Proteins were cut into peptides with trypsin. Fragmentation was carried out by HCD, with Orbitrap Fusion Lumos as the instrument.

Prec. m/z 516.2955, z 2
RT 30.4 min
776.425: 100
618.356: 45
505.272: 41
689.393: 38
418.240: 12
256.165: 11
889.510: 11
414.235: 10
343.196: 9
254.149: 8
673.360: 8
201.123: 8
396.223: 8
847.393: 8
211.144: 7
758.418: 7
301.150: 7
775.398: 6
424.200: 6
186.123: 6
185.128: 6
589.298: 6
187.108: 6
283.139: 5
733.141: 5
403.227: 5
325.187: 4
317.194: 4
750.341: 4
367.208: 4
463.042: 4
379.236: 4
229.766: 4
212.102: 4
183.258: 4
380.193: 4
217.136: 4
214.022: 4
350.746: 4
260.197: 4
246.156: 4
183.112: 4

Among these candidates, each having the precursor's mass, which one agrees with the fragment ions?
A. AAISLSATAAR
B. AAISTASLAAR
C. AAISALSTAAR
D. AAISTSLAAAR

(C)

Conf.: high
Assigned peaks:
| m/z | ion |
|---|---|
| 183.11 | IS-H2O internal |
| 185.13 | AI internal |
| 201.12 | IS internal |
| 246.16 | y2 |
| 256.17 | b3 |
| 317.19 | y3 |
| 325.19 | b4-H2O |
| 343.20 | b4 |
| 396.22 | b5-H2O |
| 414.24 | b5 |
| 418.24 | y4 |
| 505.27 | y5 |
| 618.36 | y6 |
| 689.39 | y7 |
| 758.42 | y8-H2O |
| 776.43 | y8 |
| 889.51 | y9 |